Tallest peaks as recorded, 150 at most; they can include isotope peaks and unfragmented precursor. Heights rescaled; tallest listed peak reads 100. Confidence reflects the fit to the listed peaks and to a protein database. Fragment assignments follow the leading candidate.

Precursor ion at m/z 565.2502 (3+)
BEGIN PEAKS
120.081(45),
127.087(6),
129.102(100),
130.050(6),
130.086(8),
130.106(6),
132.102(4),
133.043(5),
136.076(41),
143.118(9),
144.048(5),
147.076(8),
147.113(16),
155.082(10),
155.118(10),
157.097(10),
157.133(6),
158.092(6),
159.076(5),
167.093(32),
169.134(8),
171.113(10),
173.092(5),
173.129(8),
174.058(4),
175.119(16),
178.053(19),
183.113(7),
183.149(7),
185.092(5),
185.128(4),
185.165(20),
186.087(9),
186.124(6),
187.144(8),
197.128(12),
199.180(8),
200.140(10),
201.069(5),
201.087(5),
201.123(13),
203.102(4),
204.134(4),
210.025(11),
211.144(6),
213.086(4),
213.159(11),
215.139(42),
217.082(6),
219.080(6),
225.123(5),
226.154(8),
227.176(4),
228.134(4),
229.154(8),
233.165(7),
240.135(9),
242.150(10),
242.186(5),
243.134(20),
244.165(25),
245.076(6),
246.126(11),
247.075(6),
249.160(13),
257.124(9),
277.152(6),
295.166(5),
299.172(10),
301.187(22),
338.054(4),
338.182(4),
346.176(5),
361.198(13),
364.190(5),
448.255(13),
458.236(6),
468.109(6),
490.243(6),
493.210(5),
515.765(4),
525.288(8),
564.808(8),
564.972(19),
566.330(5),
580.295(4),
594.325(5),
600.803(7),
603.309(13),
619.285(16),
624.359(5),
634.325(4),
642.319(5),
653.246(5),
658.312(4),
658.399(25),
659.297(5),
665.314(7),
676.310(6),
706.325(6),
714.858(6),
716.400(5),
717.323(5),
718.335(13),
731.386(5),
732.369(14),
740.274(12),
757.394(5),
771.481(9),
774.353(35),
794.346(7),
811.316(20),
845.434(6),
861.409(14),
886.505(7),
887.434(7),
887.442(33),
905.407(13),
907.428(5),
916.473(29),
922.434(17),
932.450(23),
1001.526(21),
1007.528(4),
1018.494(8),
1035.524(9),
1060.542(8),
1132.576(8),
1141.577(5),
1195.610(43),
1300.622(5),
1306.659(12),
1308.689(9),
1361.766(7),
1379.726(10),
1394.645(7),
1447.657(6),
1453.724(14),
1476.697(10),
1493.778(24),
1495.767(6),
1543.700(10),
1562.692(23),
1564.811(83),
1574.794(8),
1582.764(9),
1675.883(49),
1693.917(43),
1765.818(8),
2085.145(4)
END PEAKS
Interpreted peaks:
* 175.119 = y1
* 361.198 = y2
* 490.243 = y3
* 619.285 = y4
* 732.369 = y5
* 861.409 = y6
* 932.450 = y7
* 1060.542 = y8
* 1562.692 = y12
* 247.075 = b2
* 158.092 = y1-17
* 1300.622 = y10-18
* 219.080 = a2
Potential peptides:
- MDEEEKAEIEEWR, 0.90
Mods: none; Cleavages seen: 10 of 12; Source protein: Clathrin light chain (NEMVEDRAFT_v1g175828, A7SZR4); Position in protein: 102-114; Measured neutral mass: 1692.729 Da

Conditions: Sample from Nematostella vectensis. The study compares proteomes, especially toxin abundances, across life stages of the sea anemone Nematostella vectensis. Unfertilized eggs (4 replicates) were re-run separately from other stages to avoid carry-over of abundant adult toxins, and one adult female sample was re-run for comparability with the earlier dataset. Proteins were digested with trypsin. The instrument was Q Exactive. Note that fragments of known charge are reported as if singly charged.